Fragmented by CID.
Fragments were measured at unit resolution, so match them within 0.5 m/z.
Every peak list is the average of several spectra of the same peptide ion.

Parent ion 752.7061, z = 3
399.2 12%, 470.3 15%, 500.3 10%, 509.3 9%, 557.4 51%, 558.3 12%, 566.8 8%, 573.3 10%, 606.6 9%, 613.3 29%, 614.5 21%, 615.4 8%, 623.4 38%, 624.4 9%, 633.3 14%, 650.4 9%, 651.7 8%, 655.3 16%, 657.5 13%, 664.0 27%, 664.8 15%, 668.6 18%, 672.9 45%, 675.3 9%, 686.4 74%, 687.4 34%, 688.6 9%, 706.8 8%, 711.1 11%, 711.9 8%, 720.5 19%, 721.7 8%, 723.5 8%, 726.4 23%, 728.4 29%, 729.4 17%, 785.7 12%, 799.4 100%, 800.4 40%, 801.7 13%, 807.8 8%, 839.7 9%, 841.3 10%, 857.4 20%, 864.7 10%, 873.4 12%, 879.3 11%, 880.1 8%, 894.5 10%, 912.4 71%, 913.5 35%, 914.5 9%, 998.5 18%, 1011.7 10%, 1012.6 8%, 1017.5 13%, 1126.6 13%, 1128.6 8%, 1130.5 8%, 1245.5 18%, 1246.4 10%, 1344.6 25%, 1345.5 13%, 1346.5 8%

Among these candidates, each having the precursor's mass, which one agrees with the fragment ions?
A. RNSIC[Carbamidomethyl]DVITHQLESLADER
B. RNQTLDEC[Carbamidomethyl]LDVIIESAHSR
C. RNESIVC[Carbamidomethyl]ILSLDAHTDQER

B
The b and y ions that match come to 1 for A, 21 for B and 1 for C.

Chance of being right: 99%
Peaks accounted for: y3 or b3 399.2 | y4 470.3 | b4 500.3 | b8²⁺ 509.3 | y5 557.4 | y5 isotope 558.3 | b5 613.3 | b10²⁺ 623.4 | b11-H2O²⁺ 664.0 | b11²⁺ 672.9 | y6 686.4 | y6 isotope 687.4 | b12-H2O²⁺ 720.5 | b6 728.4 | y7 799.4 | y7 isotope 800.4 | b7 857.4 | y8 912.4 | y8 isotope 913.5 | y9 1011.7 | y9 isotope 1012.6 | b8 1017.5 | y10 1126.6 | b9 1130.5 | b10 1245.5 | b10 isotope 1246.4 | b11 1344.6 | b11 isotope 1345.5